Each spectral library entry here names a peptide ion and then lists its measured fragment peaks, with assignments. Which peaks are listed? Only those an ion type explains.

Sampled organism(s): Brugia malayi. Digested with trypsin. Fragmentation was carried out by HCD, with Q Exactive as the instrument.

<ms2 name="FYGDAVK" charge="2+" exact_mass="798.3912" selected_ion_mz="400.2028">
<mz>120.081 136.075 489.265 283.143 244.092 652.328 147.112 336.118 130.086 129.102 317.217 246.180 407.155 173.055 221.091 343.160 311.138 432.244 187.071</mz>
<i>100 56 22 17 13 13 12 10 9 8 5 4 4 4 2 2 1 1 1</i>
<label>"Imm-F" "Imm-Y" "y(5)" "a(2)" "GDA internal" "y(6)" "y(1)" "YGD internal" "y(1)-NH3" "y(1)-H2O" "y(3)" "y(2)" "YGDA internal" "GD internal" "YG internal" "GDAV internal" "b(2)" "y(4)" "DA internal"</label>
</ms2>
Confidence: 99%

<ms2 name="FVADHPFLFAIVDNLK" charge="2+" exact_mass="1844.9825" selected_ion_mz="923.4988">
<mz>110.072 120.081 245.128 1276.729 217.133 570.267 219.149 542.271 130.086 147.113 576.317 129.102 358.213 1145.579 253.093 324.130 260.197 247.144 230.077 588.335 1472.747 261.160 489.268 171.113 225.098 235.119 927.475 215.102</mz>
<i>100 100 41 39 39 34 32 28 25 24 21 21 19 17 17 16 13 13 13 12 12 12 12 11 11 11 11 9</i>
<label>"Imm-H" "Imm-F" "PF internal" "y(11)" "PF-CO internal" "b(5)" "a(2)" "a(5)" "y(1)-NH3" "y(1)" "PFLFA internal" "y(1)-H2O" "PFL internal" "b(10)" "DH internal" "ADH internal" "y(2)" "b(2)" "DN internal" "y(5)" "b(13)" "FL internal" "y(4)" "VA internal" "DH-CO internal" "HP internal" "b(8)" "VD internal"</label>
</ms2>
Confidence: 99%

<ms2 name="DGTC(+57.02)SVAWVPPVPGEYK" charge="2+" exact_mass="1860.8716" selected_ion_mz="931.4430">
<mz>886.464 593.291 284.123 310.175 155.081 985.534 133.043 294.180 976.417 958.406 447.186 159.091 195.112 1171.612 129.102 1242.646 147.113 136.075 877.347 256.092 859.337 602.221 197.128 496.237 673.261 789.410 575.280 258.123 577.297 421.207 169.133</mz>
<i>100 52 25 14 13 12 11 11 11 9 8 8 8 7 7 6 6 6 6 5 5 5 5 5 5 4 4 4 4 4 3</i>
<label>"y(8)" "y(5)" "PGE internal" "y(2)" "PG internal" "y(9)" "Imm-C(cam)" "VPP internal" "b(9)" "b(9)-H2O" "PGEY internal" "Imm-W" "PP internal" "y(10)" "y(1)-H2O" "y(11)" "y(1)" "Imm-Y" "b(8)" "b(3)-H2O" "b(8)-H2O" "b(6)-H2O" "VP internal" "y(4)" "b(7)-H2O" "y(7)" "y(5)-H2O" "AW internal" "PPVPGE internal" "y(3)-H2O" "VP-CO internal"</label>
</ms2>
Confidence: 99%